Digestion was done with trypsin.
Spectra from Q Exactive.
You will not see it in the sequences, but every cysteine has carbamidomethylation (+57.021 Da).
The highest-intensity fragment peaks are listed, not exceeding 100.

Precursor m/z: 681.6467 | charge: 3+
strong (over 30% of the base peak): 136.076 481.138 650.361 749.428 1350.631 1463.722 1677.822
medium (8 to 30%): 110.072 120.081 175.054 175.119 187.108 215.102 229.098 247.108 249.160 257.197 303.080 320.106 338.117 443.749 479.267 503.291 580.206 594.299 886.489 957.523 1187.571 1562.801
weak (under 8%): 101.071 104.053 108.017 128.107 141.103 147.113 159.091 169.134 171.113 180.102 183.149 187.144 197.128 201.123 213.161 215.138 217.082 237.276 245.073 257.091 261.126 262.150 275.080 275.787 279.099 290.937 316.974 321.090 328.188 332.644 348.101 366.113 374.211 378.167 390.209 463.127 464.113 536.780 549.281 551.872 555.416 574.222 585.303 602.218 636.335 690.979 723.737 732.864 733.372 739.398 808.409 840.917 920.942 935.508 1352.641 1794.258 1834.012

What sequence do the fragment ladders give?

The neutral mass is 2041.918 Da for the 3+ precursor at m/z 681.6467.

The y series goes from the C-terminus, and its starting value is water plus a proton (19.018):
y1 175.119: +156.101 = R
y2 262.150: +87.031 = S
y3 390.209: +128.059 = Q
y4 503.291: +113.082 = L/I
y5 650.361: +147.070 = F
y6 749.428: +99.067 = V
y7 886.489: +137.061 = H
y8 957.523: +71.034 = A
y10 1187.571: +230.048 = a mass that would fit D + D
y11 1350.631: +163.060 = Y
y12 1463.722: +113.091 = L/I
y13 1562.801: +99.079 = V
y14 1677.822: +115.021 = D
Spacing between the final y ion and MH+: 365.10 = a gap that this step does not resolve

Here is the b series, read from the N-terminus and starting from a proton (1.007):
b 366.113: +365.106 = a gap that this step does not resolve
b 481.138: +115.025 = D
b 580.206: +99.068 = V

Partial sequence: [365.106]DVLY[230.048]AHVFLQSR. Mass does not tell L from I, so L stands for either.

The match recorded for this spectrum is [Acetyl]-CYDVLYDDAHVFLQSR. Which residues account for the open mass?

365.106 Da is [Acetyl]-C[Carbamidomethyl]Y, whose residues add up to 365.105.
230.048 Da is DD, whose residues add up to 230.054.
Total: 2041.920 Da calculated, 2041.918 Da from the precursor.

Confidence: probable, 90%
Ion assignments:
  101.071 Imm-Q
  110.072 Imm-H
  120.081 Imm-F
  136.076 Imm-Y
  175.054 a1
  175.119 y1
  187.108 internal DV-CO
  213.161 internal VL
  215.102 internal DV
  262.150 y2
  279.099 internal YD
  328.188 internal DVL
  338.117 a2
  348.101 b2-H2O
  366.113 b2
  378.167 internal YDV
  390.209 y3
  443.749 y7++
  463.127 b3-H2O
  479.267 y8++
  481.138 b3
  503.291 y4
  536.780 y9++
  580.206 b4
  594.299 y10++
  650.361 y5
  749.428 y6
  886.489 y7
  920.942 y15++
  957.523 y8
  1187.571 y10
  1350.631 y11
  1463.722 y12
  1562.801 y13
  1677.822 y14